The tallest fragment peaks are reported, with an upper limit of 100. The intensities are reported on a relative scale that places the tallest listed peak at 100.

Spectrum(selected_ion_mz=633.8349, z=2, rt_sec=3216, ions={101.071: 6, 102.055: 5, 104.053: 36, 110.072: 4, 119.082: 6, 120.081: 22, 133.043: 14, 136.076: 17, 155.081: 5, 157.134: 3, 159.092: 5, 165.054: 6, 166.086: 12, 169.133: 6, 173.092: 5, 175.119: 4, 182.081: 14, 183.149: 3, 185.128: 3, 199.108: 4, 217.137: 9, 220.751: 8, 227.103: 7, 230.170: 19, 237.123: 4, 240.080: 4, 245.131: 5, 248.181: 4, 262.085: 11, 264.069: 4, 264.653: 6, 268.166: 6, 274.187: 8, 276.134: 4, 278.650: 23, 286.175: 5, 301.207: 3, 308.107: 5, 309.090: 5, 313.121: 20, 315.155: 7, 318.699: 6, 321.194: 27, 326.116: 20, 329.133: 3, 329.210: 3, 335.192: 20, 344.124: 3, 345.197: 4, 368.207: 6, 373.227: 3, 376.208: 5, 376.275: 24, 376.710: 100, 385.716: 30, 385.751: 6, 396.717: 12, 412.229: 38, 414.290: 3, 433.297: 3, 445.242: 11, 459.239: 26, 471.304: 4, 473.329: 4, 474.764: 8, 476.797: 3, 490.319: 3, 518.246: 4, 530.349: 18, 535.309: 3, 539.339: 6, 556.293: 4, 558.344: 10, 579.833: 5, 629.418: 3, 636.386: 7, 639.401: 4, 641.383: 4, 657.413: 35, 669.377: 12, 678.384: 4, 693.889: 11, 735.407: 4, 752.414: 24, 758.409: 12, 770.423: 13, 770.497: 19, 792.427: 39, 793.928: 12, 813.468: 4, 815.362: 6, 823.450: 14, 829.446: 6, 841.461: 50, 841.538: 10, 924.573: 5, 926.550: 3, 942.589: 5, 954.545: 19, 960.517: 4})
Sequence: (+229.16)-DNPITALMY
Estimated confidence: 0.99
Competing matches: none close
Modifications: a TMT 6/10/11-plex tag on the N-terminus
Chemical formula: C54[13C]4H92N11[15N]O17S
Monoisotopic mass: 1265.6529 Da
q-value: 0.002
Peptide ends: one end was not made by the enzyme
Peak annotations:
104.053  immonium M
136.076  immonium Y
182.081  y1
230.170  cleaved tag
268.166  int. ITA-18
286.175  int. ITA
313.121  y2
345.197  b1
459.239  b2
556.293  b3
641.383  a4
669.377  b4
752.414  b5-18
770.423  b5
813.468  a6
823.450  b6-18
841.461  b6
926.550  a7
954.545  b7

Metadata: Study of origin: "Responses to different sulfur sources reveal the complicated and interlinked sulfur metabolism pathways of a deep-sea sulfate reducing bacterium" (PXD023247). This sample is of Oceanidesulfovibrio marinus origin. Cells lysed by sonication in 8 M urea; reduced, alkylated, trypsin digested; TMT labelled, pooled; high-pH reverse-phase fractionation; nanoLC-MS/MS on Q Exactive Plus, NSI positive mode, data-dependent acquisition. Experimental condition: run type: fraction series; strain: CS1; material: cells. The peptides come from proteins digested with trypsin. Run on Q Exactive Plus, fragmented with HCD.